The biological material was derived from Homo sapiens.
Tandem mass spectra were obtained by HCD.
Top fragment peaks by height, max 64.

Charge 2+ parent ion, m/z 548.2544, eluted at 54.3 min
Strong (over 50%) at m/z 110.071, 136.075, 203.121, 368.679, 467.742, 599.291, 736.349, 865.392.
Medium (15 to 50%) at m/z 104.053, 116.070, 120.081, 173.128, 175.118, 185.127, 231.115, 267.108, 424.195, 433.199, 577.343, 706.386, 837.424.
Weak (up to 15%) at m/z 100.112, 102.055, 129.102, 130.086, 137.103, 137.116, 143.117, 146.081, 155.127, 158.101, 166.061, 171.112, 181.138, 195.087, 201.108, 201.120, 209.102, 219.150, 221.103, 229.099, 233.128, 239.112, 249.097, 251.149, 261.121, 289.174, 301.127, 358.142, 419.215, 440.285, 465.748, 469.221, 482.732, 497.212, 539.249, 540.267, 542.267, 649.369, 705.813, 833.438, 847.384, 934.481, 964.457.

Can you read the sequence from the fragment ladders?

Precursor m/z 548.2544, charge 2+, neutral mass 1094.494 Da.

In the y series, reading runs from the C-terminus and begins at water plus a proton (19.018):
y1 175.118: +156.100 = R
y? 542.267: +367.149 = an unread stretch
y? 599.291: +57.024 = G
y? 736.349: +137.058 = H
y? 865.392: +129.043 = E
y? 964.457: +99.065 = V
Intact peptide (MH+) less the final y ion: 131.04 = M

Series: b; read from: N-terminus; start: a proton (1.007):
b2 231.115: +230.108 = possibly E + T, or M + V
b4 497.212: +266.097 = possibly E + H

The steps fix MVEHG(367.149 Da)R, where a mass stands for residues that they leave open.

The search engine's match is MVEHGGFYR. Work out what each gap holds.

367.149: GFY, 367.153 by calculation
Whole peptide: calculated 1094.497 Da, measured 1094.494.

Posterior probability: 99%
Explained peaks: imm(E) 102.055 | imm(M) 104.053 | imm(H) 110.071 | imm(F) 120.081 | imm(Y) 136.075 | y1 175.118 | internal HG 195.087 | a2 203.121 | b2 231.115 | internal EH-CO 239.112 | internal EH-H2O 249.097 | internal EH 267.108 | y6++ 368.679 | y7-H2O++ 424.195 | y7++ 433.199 | a4 469.221 | y8++ 482.732 | b4 497.212 | p-H2O++ 539.249 | y4 542.267 | y5 599.291 | y6 736.349 | y7-H2O 847.384 | y7 865.392 | y8 964.457